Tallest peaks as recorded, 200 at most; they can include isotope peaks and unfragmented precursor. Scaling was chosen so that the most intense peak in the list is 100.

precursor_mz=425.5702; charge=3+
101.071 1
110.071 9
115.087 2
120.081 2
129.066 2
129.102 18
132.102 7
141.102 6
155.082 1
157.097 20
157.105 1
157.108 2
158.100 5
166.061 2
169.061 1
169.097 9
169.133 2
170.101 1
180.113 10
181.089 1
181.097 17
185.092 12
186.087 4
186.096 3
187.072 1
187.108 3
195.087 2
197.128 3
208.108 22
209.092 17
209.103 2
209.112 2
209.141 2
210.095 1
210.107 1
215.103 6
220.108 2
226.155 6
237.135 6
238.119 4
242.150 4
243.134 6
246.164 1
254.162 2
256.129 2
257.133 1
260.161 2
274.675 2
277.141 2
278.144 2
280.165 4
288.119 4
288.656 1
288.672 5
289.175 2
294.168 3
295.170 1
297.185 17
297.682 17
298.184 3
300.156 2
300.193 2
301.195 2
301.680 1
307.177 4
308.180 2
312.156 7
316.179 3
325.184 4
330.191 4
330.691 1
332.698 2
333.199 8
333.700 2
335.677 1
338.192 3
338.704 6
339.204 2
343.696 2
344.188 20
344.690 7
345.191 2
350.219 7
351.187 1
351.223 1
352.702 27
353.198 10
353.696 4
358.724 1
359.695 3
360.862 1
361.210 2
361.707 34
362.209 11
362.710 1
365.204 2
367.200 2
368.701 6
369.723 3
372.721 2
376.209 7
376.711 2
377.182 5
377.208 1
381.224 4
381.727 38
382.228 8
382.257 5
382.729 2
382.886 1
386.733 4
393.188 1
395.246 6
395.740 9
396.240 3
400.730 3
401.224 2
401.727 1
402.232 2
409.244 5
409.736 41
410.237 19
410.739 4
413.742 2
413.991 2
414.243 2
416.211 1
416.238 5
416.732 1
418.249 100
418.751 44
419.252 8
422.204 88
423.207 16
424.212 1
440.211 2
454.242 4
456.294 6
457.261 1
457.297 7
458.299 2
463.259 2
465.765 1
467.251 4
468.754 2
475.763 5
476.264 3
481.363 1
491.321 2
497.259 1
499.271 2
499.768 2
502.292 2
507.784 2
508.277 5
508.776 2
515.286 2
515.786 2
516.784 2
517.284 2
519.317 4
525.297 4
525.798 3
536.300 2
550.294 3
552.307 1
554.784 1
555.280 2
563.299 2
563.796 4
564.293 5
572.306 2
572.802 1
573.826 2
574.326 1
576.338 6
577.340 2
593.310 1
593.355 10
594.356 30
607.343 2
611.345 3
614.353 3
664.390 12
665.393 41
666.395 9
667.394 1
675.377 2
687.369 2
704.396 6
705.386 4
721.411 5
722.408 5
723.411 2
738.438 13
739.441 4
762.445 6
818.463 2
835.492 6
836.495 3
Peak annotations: 418.25 is y7^2; 422.20 is b4-H2O; 418.75 is y7^2 isotope; 409.74 is y7-NH3^2; 208.11 is b2-H2O; 410.24 is y7-NH3^2 isotope; 209.09 is b2-NH3; 423.21 is b4-H2O isotope; 738.44 is y6; 110.07 is H immonium; 419.25 is y7^2 2nd isotope; 312.16 is int PVD; 132.10 is y1; 243.13 is y2-NH3; 576.34 is int PKRHG; 835.49 is y7; 704.40 is int PKRHGQ; 382.26 is int PKR; 564.29 is b10-NH3^2 isotope; 721.41 is y6-NH3; 508.28 is b9^2; 475.76 is y8^2; 563.80 is b10-NH3^2; 739.44 is y6 isotope; 307.18 is b3-H2O; 454.24 is y4; 525.30 is y9^2; 519.32 is int PKRH; 242.15 is y2-H2O; 410.74 is y7-NH3^2 2nd isotope; 467.25 is y8-NH3^2; 325.18 is b3; 525.80 is y9^2 isotope; 369.72 is y6^2; 836.50 is y7 isotope; 476.26 is y8^2 isotope; 508.78 is b9^2 isotope; 517.28 is y9-NH3^2 isotope; 563.30 is b10-H2O^2; 577.34 is int PKRHG isotope; 516.78 is y9-NH3^2; 361.21 is y6-NH3^2; 499.27 is b9-H2O^2; 300.16 is y3-NH3; 573.83 is y10^2; 209.11 is b2-H2O isotope; 308.18 is b3-H2O isotope; 572.31 is b10^2; 440.21 is b4; 260.16 is y2; 818.46 is y7-NH3; 499.77 is b9-H2O^2 isotope; 574.33 is y10^2 isotope; 101.07 is a1; 382.89 is y10^3; 424.21 is b4-H2O 2nd isotope; 351.19 is int RHG
Call: QPVDPKRHGQL
ID confidence: 0.99
Alternatives: none
Modifications: none
Formula: C55H91N19O16
Theoretical neutral mass: 1273.6891 Da
Error: -0.3 ppm
Explained intensity: 43%
Backbone bonds with an ion: 8 of 10
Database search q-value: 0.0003
Protein match: Villin-like protein (VILL, O15195)
Residues: 404-414
Order not fixed by the main ion series: K6-R7, H8-G9
Likely also present: SPAHRPAL (2+, m/z 424.74): 185.09 is b2; 256.13 is b3; 300.19 is y3; 393.19 is b4; 456.29 is y4; 593.36 is y5; 664.39 is y6

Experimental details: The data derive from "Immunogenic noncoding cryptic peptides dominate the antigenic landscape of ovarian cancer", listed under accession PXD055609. The sample was prepared from Homo sapiens. Experimental condition: clinical group: metastatic ovarian cancer; extract: HLA class I immunopeptidome. No protease step here; the peptides were measured undigested. Instrument: Orbitrap Eclipse; fragmentation: HCD.